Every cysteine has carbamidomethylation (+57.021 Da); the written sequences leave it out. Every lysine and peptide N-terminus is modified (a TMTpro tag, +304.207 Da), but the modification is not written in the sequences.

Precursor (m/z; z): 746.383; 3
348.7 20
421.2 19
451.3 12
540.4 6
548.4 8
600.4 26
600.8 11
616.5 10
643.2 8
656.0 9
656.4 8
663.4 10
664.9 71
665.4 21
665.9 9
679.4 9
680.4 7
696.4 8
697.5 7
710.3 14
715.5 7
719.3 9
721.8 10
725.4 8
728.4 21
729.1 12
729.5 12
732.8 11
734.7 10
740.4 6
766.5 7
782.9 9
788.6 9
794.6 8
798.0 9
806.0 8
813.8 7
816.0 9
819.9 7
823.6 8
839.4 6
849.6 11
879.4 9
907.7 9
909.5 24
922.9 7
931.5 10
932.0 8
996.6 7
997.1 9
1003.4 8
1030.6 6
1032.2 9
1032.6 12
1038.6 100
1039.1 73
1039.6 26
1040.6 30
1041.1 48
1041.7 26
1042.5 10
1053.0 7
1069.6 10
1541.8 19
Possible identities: {"ASSIMDELFQDRFFAR": "confident, 99%"}
Mods: only the fixed ones
Formula: C94[13C]7H154N24[15N]2O29S
Calculated mass: 2236.1271 Da
Intensity explained: 38%
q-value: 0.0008
From protein: Clusterin (CLU, A0A5F7ZJ02)
Residues: 223-238
Taxon: Macaca mulatta
Residues whose order the peaks leave open: S2-I4, M5-D6, L8-D11
Fragment annotation: 348.7 -> y5^2, 540.4 -> y4, 600.4 -> y9^2, 656.0 -> y10-H2O^2, 663.4 -> b4, 664.9 -> y10^2, 679.4 -> y5-NH3, 696.4 -> y5, 740.4 -> parent-H2O^3, 766.5 -> a5, 849.6 -> b12^2, 909.5 -> b6, 931.5 -> y15^2, 996.6 -> b14^2, 1032.2 -> b15^2, 1038.6 -> b7, 1069.6 -> y8-NH3, 1541.8 -> b11

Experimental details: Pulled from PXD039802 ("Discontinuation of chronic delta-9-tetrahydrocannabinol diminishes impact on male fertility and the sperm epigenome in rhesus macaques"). Species: Macaca mulatta. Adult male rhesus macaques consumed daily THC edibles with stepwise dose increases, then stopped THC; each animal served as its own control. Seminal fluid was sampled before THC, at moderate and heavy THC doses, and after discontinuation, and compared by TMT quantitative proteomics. Recorded for this sample: run type: fraction series; material: seminal fluid; mixed conditions: pre-THC, moderate THC, heavy THC and post-discontinuation samples plus pooled reference. The digestion used trypsin. These spectra were measured on Orbitrap Fusion. Fragments were measured at unit resolution, so match them within 0.5 m/z.